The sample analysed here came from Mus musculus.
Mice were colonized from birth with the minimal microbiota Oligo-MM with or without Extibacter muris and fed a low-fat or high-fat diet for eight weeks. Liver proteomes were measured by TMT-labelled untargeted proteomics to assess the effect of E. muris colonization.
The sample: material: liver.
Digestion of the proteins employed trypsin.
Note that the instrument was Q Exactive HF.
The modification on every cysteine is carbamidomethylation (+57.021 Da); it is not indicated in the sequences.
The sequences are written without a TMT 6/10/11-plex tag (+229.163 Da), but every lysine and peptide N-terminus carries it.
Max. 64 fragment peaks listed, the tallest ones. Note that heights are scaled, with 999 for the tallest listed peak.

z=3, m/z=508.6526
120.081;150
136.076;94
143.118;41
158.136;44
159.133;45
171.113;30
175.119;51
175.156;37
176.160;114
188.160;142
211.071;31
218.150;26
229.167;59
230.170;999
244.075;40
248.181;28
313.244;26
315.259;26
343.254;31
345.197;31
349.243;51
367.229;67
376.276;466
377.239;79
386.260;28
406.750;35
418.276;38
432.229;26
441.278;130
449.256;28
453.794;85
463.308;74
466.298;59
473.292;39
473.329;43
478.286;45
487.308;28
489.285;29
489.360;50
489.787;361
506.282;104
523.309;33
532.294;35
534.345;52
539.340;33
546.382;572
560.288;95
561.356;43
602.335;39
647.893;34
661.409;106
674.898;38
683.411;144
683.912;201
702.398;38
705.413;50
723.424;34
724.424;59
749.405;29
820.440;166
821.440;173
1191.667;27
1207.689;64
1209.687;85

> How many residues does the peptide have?
It contains 7 residues.

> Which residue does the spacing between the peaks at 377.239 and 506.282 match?
The gap is 129.043, which matches glutamate (E), residue mass 129.043.

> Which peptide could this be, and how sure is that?
1. FEKN[+0.9840]GIK, 99%

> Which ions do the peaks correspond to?
whole tag = 230.170; y3 = 546.382; y1 = 376.276; b4^2+ = 489.787; imm F = 120.081; y4 = 661.409; b2 = 506.282; b1 = 377.239; a1 = 349.243; y2 = 489.360; a2 = 478.286; int EKN[+0.9840] = 602.335